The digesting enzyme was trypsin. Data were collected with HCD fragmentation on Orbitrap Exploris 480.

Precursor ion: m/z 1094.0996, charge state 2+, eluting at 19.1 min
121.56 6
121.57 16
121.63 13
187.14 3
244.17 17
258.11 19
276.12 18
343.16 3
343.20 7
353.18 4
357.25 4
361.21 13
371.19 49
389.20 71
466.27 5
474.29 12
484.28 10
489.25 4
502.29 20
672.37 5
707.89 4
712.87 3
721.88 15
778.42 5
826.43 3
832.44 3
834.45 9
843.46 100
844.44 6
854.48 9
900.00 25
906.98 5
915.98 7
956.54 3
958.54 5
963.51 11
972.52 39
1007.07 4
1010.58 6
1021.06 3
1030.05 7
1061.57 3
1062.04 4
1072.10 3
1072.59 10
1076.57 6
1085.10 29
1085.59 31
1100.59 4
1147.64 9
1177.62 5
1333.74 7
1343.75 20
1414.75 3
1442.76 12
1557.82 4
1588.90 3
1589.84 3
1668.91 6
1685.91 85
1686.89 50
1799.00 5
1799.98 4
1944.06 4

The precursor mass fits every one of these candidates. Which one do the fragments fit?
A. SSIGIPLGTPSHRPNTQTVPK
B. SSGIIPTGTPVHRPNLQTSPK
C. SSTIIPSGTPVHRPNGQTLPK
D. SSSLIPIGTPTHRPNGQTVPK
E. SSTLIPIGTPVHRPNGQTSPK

C = SSTIIPSGTPVHRPNGQTLPK.

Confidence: 0.99
Peaks accounted for: 244.17 = y2 +PK, 357.25 = y3 +L, 854.48 = y8, 1010.58 = y9 +R, 1147.64 = y10 +H, 1343.75 = y12 +PV, 672.37 = y12++, 1685.91 = y16, 843.46 = y16++, 1799.00 = y17 +I, 900.00 = y17++, 956.54 = y18++ +I, 1007.07 = y19++ +T, 276.12 = b3 +SST, 389.20 = b4 +I, 502.29 = b5 +I, 844.44 = b9, 1177.62 = b12 +PVH, 1333.74 = b13 +R, 915.98 = b18++, 1944.06 = b19 +L, 972.52 = b19++, 1021.06 = b20++ +P, 834.45 = y16-H2O++, 258.11 = b3-H2O, 371.19 = b4-H2O, 484.28 = b5-H2O, 826.43 = b9-H2O, 906.98 = b18-H2O++, 963.51 = b19-H2O++, 361.21 = a4, 474.29 = a5, 1085.10 = precursor-H2O++, 1085.59 = precursor-NH3++, 343.20 = int QTL